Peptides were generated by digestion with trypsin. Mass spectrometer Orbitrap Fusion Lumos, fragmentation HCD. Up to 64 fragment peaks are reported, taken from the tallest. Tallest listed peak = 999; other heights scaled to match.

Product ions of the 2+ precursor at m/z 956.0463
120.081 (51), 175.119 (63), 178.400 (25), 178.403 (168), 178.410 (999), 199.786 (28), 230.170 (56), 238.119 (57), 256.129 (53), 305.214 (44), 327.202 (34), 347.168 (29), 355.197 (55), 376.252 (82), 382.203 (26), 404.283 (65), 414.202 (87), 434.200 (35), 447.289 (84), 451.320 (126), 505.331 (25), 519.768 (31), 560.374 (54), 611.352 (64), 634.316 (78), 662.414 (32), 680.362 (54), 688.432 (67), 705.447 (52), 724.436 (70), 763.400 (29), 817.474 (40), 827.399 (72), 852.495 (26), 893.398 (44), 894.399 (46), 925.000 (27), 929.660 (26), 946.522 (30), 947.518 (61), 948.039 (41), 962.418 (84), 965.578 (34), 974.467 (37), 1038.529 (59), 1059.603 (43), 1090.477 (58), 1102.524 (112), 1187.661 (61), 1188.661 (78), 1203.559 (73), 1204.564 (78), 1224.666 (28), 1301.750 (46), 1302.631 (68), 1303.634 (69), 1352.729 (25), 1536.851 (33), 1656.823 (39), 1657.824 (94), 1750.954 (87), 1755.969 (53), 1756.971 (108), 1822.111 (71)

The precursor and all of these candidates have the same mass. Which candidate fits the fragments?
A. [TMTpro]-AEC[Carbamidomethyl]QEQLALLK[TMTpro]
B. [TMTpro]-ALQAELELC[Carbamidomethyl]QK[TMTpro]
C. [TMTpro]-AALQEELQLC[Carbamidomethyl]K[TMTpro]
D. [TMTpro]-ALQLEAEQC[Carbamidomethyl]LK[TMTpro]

C fits best.

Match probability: 99%
Peaks accounted for:
y_1: 451.320
b_2: 447.289
b_1: 376.252
b_8 iso1: 1188.661
y_3: 724.436
b_4: 688.432
y_2: 611.352
b_8: 1187.661
b_3: 560.374
whole tag: 305.214
b_7: 1059.603
b_5: 817.474
y_5: 965.578
b_6: 946.522
y_4: 852.495